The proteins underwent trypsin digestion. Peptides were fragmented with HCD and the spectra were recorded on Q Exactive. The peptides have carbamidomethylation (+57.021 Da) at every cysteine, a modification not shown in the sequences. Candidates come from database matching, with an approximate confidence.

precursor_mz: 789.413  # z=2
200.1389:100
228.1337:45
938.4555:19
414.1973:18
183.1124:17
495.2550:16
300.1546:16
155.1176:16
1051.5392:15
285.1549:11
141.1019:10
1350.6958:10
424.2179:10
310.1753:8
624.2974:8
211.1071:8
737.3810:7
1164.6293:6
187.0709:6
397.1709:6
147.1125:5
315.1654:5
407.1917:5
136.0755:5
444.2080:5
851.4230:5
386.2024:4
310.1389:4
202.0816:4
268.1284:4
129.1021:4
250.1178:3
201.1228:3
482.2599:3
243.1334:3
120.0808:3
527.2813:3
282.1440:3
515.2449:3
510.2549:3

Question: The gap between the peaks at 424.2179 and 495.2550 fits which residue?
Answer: The gap comes to 71.0371. The residue that fits is alanine (A), residue mass 71.0371.

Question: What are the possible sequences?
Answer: NIGEIISNLEANYK
Est. probability: 99%

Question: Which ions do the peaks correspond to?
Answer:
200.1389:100 [a(2)]
228.1337:45 [b(2)]
938.4555:19 [y(8)]
414.1973:18 [b(4)]
183.1124:17 [internal-IS-H2O]
495.2550:16 [y(4)]
300.1546:16 [internal-IGE]
155.1176:16 [none]
1051.5392:15 [y(9)]
285.1549:11 [b(3)]
141.1019:10 [none]
1350.6958:10 [y(12)]
424.2179:10 [y(3)]
310.1753:8 [y(2)]
624.2974:8 [y(5)]
211.1071:8 [b(2)-NH3]
737.3810:7 [y(6)]
1164.6293:6 [y(10)]
187.0709:6 [internal-GE]
397.1709:6 [b(4)-NH3]
147.1125:5 [y(1)]
315.1654:5 [internal-ISN]
407.1917:5 [y(3)-NH3]
136.0755:5 [imm(Y)]
444.2080:5 [internal-SNLE]
851.4230:5 [y(7)]
386.2024:4 [a(4)]
310.1389:4 [none]
202.0816:4 [internal-SN]
268.1284:4 [b(3)-NH3]
129.1021:4 [y(1)-H2O]
250.1178:3 [none]
201.1228:3 [internal-IS]
482.2599:3 [none]
243.1334:3 [internal-EI]
120.0808:3 [none]
527.2813:3 [b(5)]
282.1440:3 [internal-IGE-H2O]
515.2449:3 [none]
510.2549:3 [b(5)-NH3]

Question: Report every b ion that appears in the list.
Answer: b2, b3, b4 and b5.

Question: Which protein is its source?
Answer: Putative molybdopterin synthase subunit 1 (moaD, Q1PUP8, Kuenenia stuttgartiensis), residues 27 to 40.

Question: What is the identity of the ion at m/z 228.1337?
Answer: m/z 228.1337 is due to b(2), that is, the first 2 residues (NI), charge 1+.

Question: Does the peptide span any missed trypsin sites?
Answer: It has none.